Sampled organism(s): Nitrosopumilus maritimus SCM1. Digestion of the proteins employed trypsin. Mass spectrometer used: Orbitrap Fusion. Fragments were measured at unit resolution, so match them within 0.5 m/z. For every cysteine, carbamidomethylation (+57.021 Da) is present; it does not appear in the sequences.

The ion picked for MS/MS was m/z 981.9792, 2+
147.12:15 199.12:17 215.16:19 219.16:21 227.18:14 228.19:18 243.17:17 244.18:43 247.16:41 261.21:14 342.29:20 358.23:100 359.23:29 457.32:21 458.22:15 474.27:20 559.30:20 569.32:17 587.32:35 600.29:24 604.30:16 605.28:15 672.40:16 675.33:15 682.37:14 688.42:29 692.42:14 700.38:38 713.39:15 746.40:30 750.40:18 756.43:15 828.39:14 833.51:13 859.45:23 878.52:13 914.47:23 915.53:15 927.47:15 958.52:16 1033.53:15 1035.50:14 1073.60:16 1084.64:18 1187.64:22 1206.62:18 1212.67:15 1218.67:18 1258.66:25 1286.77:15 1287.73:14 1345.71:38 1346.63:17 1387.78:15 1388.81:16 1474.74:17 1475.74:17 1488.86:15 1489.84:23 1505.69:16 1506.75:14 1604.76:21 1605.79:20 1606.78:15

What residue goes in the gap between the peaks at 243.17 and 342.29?
It works out to 99.12, which fits valine (V) (residue mass 99.07).

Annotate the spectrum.
- y5, 604.30
- y6 +A, 675.33
- y7 +A, 746.40
- y8 +I, 859.45
- y9 +V, 958.52
- y10 +D, 1073.60
- y11 +N, 1187.64
- y12 +A, 1258.66
- y13 +S, 1345.71
- y14 +E, 1474.74
- b2 +EI, 243.17
- b3 +V, 342.29
- b14, 1488.86
- y4-H2O, 457.32
- y5-NH3, 587.32
- y15-NH3, 1604.76
- b5-H2O, 600.29
- a2 or y2-NH3, 215.16
- y13 13C, 1346.63
- y14 13C, 1475.74
- y15-NH3 13C, 1605.79

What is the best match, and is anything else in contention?
1. EIVFESANDVIAAEENGR: 0.99